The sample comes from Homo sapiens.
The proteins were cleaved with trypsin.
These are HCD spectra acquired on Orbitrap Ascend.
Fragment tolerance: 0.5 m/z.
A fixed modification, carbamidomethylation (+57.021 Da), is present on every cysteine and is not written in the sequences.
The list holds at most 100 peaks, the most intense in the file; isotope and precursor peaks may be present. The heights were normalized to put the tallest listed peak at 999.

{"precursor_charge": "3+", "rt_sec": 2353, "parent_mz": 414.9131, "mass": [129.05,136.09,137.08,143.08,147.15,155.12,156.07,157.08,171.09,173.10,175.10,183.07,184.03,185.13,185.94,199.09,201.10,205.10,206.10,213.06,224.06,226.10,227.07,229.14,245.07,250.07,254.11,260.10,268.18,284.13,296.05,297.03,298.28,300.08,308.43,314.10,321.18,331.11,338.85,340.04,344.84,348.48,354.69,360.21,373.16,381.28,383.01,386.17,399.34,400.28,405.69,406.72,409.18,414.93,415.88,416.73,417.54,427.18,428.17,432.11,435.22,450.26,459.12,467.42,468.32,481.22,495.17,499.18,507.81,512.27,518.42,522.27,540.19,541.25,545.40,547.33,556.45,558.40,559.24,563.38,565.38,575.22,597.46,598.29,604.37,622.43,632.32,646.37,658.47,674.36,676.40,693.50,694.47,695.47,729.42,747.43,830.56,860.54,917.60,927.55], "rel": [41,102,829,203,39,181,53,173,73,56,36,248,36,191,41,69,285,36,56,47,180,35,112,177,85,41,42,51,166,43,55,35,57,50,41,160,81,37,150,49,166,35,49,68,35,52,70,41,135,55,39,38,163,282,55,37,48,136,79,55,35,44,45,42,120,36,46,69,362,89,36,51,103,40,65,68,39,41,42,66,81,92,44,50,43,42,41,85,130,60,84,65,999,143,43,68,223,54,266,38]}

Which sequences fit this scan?
1. IDPSK(+8.01)PESILK(+8.01) (confidence 0.99)

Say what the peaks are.
137.08 (y1-H2O), 155.12 (y1), 201.10 (a2), 229.14 (b2), 268.18 (y2), 338.85 (y6-H2O++ or y9+++), 381.28 (y3), 409.18 (precursor-H2O+++), 468.32 (y4), 507.81 (y9++), 565.38 (y10++), 597.46 (y5), 646.37 (b6), 676.40 (y6-H2O), 694.47 (y6), 695.47 (y6 isotope), 830.56 (y7), 917.60 (y8)

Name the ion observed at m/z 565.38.
m/z 565.38 = y10++; the last 10 residues (DPSKPESILK), charge 2+.

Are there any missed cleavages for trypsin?
None present.